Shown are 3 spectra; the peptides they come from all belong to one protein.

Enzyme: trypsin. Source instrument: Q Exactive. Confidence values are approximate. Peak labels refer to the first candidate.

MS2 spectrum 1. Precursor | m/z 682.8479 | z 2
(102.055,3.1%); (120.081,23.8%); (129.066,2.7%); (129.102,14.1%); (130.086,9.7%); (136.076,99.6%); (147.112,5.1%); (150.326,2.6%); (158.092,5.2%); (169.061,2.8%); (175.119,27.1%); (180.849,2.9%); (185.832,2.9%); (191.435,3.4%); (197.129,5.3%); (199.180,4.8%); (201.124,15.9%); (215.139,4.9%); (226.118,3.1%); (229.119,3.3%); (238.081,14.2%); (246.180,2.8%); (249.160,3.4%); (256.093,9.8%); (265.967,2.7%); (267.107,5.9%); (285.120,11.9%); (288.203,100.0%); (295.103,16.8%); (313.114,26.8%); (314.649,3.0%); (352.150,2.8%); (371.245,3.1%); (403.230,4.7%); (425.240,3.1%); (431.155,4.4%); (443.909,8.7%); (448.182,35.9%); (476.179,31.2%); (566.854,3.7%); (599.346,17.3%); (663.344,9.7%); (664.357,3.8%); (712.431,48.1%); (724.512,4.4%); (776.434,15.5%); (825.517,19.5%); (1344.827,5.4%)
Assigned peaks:
| m/z | ion |
|---|---|
| 136.076 | imm. Y |
| 158.092 | y1-NH3 |
| 169.061 | b2 |
| 175.119 | y1 |
| 201.124 | LD-CO internal |
| 229.119 | LD internal |
| 238.081 | b3-H2O |
| 256.093 | b3 |
| 285.120 | a4 |
| 288.203 | y2 |
| 295.103 | b4-H2O |
| 313.114 | b4 |
| 403.230 | y3 |
| 448.182 | a5 |
| 476.179 | b5 |
| 663.344 | y5 |
| 712.431 | y6-CH4SO |
| 776.434 | y6 |
| 825.517 | y7-CH4SO |
Proposed peptides:
* [-17.0265]-QGSGYLIM[+15.9949]LDIR 99%

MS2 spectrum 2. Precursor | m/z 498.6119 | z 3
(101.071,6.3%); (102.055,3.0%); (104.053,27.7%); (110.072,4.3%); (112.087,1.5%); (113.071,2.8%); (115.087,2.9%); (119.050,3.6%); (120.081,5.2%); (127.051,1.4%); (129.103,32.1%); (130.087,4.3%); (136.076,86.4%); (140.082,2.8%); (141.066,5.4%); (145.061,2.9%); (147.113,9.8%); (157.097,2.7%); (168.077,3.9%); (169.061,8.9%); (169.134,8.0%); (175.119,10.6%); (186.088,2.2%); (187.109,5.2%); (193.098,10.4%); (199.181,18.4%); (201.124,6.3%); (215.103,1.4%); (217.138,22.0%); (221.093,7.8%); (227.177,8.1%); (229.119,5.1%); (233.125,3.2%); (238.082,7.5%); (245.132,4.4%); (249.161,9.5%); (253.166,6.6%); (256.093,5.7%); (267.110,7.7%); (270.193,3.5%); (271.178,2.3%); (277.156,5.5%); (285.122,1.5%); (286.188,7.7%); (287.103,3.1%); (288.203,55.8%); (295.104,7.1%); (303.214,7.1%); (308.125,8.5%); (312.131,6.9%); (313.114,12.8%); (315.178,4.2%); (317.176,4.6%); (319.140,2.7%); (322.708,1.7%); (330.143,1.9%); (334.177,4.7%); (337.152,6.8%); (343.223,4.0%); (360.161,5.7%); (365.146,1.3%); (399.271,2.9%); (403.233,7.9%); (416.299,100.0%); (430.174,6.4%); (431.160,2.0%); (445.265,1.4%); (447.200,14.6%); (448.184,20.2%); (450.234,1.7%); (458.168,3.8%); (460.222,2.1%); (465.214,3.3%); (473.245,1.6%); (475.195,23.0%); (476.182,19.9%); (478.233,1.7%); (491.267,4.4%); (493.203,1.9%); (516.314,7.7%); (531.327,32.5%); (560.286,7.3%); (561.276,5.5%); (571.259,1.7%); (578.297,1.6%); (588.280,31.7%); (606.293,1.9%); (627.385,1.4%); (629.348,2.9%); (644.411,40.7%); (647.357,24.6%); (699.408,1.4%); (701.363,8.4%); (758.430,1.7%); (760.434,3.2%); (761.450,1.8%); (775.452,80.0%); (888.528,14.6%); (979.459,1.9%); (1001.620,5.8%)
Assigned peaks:
| m/z | ion |
|---|---|
| 101.071 | a1 |
| 104.053 | imm. M |
| 112.087 | imm. R-NH3 |
| 127.051 | GS-H2O internal |
| 129.103 | y1-H2O |
| 130.087 | y1-NH3 |
| 136.076 | imm. Y |
| 145.061 | GS internal |
| 147.113 | y1 |
| 168.077 | b2-H2O |
| 169.061 | b2-NH3 |
| 186.088 | b2 |
| 193.098 | GY-CO internal |
| 199.181 | LI-CO internal |
| 201.124 | LD-CO internal |
| 217.138 | IM-CO internal |
| 221.093 | GY internal |
| 227.177 | LI internal |
| 229.119 | LD internal |
| 245.132 | IM internal |
| 249.161 | YL-CO internal |
| 256.093 | b3-NH3 |
| 270.193 | IR internal |
| 277.156 | YL internal |
| 286.188 | y2-NH3 |
| 303.214 | y2 |
| 308.125 | SGY internal |
| 312.131 | b4-H2O |
| 313.114 | b4-NH3 |
| 322.708 | y5^2 |
| 330.143 | b4 |
| 334.177 | GYL internal |
| 360.161 | MLD internal |
| 365.146 | GSGY internal |
| 399.271 | y3-NH3 |
| 416.299 | y3 |
| 465.214 | a5 |
| 473.245 | IMLD internal |
| 475.195 | b5-H2O |
| 476.182 | b5-NH3 |
| 493.203 | b5 |
| 531.327 | y4 |
| 578.297 | a6 |
| 588.280 | b6-H2O |
| 606.293 | b6 |
| 627.385 | y5-NH3 |
| 644.411 | y5 |
| 701.363 | b7-H2O |
| 758.430 | y6-NH3 |
| 775.452 | y6 |
| 888.528 | y7 |
| 1001.620 | y8 |
Proposed peptides:
* QGSGYLIMLDIRK 99%

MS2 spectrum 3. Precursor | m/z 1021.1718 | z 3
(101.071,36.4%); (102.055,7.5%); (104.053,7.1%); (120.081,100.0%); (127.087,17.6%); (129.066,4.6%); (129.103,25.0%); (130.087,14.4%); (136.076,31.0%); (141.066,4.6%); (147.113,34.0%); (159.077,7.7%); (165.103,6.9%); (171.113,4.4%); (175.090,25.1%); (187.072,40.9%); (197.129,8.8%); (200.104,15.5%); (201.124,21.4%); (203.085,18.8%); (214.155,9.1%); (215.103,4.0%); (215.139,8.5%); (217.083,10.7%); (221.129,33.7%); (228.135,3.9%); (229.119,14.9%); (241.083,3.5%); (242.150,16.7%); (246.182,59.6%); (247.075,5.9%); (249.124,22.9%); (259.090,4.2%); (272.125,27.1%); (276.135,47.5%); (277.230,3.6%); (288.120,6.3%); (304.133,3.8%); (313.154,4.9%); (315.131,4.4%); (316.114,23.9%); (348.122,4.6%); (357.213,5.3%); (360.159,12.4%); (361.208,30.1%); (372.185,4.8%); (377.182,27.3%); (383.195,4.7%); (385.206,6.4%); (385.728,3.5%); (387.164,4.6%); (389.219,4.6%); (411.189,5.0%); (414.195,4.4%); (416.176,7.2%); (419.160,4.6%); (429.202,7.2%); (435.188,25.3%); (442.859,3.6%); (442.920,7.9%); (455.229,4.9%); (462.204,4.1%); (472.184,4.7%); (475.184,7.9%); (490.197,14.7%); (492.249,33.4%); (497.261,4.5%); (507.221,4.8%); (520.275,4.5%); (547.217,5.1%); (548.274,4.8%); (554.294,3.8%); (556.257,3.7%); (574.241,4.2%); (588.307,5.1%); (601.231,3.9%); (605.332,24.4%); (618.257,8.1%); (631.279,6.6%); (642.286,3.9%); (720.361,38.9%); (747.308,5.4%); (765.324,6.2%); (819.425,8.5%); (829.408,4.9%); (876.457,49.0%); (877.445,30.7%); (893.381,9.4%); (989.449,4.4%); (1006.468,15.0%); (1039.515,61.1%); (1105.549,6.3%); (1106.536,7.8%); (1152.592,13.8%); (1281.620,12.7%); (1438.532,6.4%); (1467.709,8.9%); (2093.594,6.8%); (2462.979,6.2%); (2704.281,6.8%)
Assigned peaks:
| m/z | ion |
|---|---|
| 101.071 | imm. Q |
| 102.055 | imm. E |
| 104.053 | imm. M |
| 120.081 | imm. F |
| 129.103 | y1-H2O |
| 130.087 | y1-NH3 |
| 136.076 | imm. Y |
| 147.113 | y1 |
| 159.077 | DA-CO internal |
| 171.113 | LG internal |
| 175.090 | a2 |
| 187.072 | DA internal |
| 200.104 | AQ internal |
| 201.124 | VT internal |
| 203.085 | b2 |
| 214.155 | QL-CO internal |
| 215.103 | VD internal |
| 217.083 | TD internal |
| 221.129 | TF-CO internal |
| 229.119 | DI internal |
| 242.150 | QL internal |
| 246.182 | y2 |
| 247.075 | MD internal |
| 249.124 | TF internal |
| 272.125 | GVD internal |
| 276.135 | a3 |
| 288.120 | TDA internal |
| 304.133 | b3 |
| 315.131 | DAQ internal |
| 316.114 | GEE internal |
| 348.122 | MTD internal |
| 360.159 | DIM internal |
| 361.208 | y3 |
| 377.182 | TFQ internal |
| 385.206 | GVDI internal |
| 389.219 | FQL internal |
| 416.176 | TDAQ internal |
| 419.160 | b4 |
| 429.202 | LGEE internal |
| 435.188 | YGVD internal |
| 462.204 | a5 |
| 472.184 | b5-H2O |
| 475.184 | DIMD internal |
| 490.197 | b5 |
| 492.249 | y4 |
| 588.307 | y5-NH3 |
| 601.231 | b6-NH3 |
| 605.332 | y5 |
| 618.257 | b6 |
| 720.361 | y6 |
| 747.308 | b7-H2O |
| 765.324 | b7 |
| 819.425 | y7 |
| 876.457 | y8 |
| 893.381 | b8 |
| 989.449 | b9-NH3 |
| 1006.468 | b9 |
| 1039.515 | y9 |
| 1152.592 | y10 |
| 1467.709 | y13 |
Proposed peptides:
* AMTDAQFQLVTFQLGEELYGVDIMDVK 99%

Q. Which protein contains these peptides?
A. Chemotaxis protein CheW (cheW, A0A0B7GQA5, Treponema phagedenis).

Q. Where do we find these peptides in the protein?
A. AMTDAQFQLVTFQLGEELYGVDIMDVK (2-28), QGSGYLIMLDIR (132-143), QGSGYLIMLDIRK (132-144).

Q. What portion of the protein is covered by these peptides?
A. Sequence coverage: 40/157 residues, 25%.